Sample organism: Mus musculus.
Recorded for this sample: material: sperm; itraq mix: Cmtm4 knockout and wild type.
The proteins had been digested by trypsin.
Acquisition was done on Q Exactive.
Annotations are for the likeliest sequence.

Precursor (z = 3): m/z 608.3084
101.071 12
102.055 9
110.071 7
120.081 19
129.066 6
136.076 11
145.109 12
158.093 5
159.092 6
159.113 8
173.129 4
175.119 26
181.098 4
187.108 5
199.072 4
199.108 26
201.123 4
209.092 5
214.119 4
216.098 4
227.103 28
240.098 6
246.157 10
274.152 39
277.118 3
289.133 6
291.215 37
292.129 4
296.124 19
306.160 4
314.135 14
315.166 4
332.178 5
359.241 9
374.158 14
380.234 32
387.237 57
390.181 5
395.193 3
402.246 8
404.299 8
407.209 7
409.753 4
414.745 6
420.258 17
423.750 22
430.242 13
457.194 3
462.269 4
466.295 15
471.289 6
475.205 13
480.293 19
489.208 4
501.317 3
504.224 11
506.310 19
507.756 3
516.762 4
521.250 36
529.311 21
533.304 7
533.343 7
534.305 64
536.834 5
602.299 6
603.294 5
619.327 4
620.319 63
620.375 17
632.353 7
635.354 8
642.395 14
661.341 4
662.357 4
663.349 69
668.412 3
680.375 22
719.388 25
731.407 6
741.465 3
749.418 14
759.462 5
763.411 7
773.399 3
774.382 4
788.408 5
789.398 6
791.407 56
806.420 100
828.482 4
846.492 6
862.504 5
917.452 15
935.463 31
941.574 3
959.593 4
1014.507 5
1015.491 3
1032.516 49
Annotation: [(175.12, "y1 +R"), (306.16, "y2 +M"), (407.21, "y3 +T"), (521.25, "y4 +N"), (620.32, "y5 +V"), (719.39, "y6 +V"), (806.42, "y7 +S"), (935.46, "y8 +E"), (1032.52, "y9 +P"), (516.76, "y9^2"), (274.15, "b1 +[iTRAQ4plex]-E"), (387.24, "b2 +I"), (534.31, "b3 +F"), (663.35, "b4 +E"), (791.41, "b5 +Q"), (158.09, "y1-NH3"), (289.13, "y2-NH3"), (390.18, "y3-NH3"), (504.22, "y4-NH3"), (603.29, "y5-NH3"), (788.41, "y7-H2O"), (789.40, "y7-NH3"), (917.45, "y8-H2O"), (1014.51, "y9-H2O"), (1015.49, "y9-NH3"), (507.76, "y9-H2O^2"), (773.40, "b5-H2O"), (774.38, "b5-NH3"), (246.16, "a1"), (359.24, "a2"), (506.31, "a3"), (635.35, "a4"), (763.41, "a5"), (159.11, "int. SV-CO"), (187.11, "int. SV"), (199.11, "int. PE-CO"), (209.09, "int. PE-H2O"), (214.12, "int. VN"), (216.10, "int. NT"), (227.10, "int. PE"), (277.12, "int. FE"), (296.12, "int. PES-H2O"), (314.14, "int. PES"), (315.17, "int. VNT"), (101.07, "Imm-Q"), (102.06, "Imm-E"), (120.08, "Imm-F"), (145.11, "cleaved tag")]
Proposed sequence: [iTRAQ4plex]-EIFEQPESVVNTMR
Conf.: high
PTMs: an iTRAQ 4-plex tag on the N-terminus
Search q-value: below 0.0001
Organism: Mus musculus
Precursor neutral mass: 1821.903 Da
Order taken from the database: none